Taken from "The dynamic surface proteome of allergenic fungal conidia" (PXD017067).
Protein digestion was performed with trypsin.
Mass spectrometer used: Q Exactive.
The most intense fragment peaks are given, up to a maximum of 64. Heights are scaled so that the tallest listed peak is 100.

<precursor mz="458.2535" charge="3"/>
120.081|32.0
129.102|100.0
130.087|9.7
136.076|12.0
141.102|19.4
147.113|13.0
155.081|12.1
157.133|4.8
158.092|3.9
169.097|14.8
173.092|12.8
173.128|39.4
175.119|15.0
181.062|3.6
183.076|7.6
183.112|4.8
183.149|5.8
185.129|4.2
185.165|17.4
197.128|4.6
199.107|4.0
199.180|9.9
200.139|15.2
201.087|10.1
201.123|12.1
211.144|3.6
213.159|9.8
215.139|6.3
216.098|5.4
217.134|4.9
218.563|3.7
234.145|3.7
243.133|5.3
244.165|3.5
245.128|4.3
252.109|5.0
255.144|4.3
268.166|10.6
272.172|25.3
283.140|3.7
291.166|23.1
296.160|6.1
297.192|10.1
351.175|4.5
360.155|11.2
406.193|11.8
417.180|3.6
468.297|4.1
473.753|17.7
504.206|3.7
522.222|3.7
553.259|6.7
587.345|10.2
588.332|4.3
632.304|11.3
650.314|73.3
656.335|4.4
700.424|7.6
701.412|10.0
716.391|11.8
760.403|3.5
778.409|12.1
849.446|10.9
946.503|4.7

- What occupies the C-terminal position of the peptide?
  Lysine (K).

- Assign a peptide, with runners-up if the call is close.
  * EAILPAKPFDGSK	secure

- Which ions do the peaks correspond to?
  imm. F = 120.08; y1-H2O = 129.10; y1-NH3 = 130.09; y1 = 147.11; a2 = 173.09; b2-H2O = 183.08; b2 = 201.09; y2 = 234.15; y3 = 291.17; b3-H2O = 296.16; int PAK = 297.19; int PFD = 360.16; y4 = 406.19; y9++ = 473.75; int PFDGS = 504.21; y5 = 553.26; y6-H2O = 632.30; y6 = 650.31; int PAKPFD = 656.34; y7-H2O = 760.40; y7 = 778.41; y8 = 849.45; y9 = 946.50

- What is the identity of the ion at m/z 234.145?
  The peak at m/z 234.145 is y2: the last 2 residues (SK), charge 1+.

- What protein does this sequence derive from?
  Mannose-6-phosphate isomerase (AA0117_g11184, A0A4Q4N2K1, Alternaria alternata), residues 309 to 321 (other genes whose proteins hold it: 1).

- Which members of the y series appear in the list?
  y1, y2, y3, y4, y5, y6, y7, y8 and y9.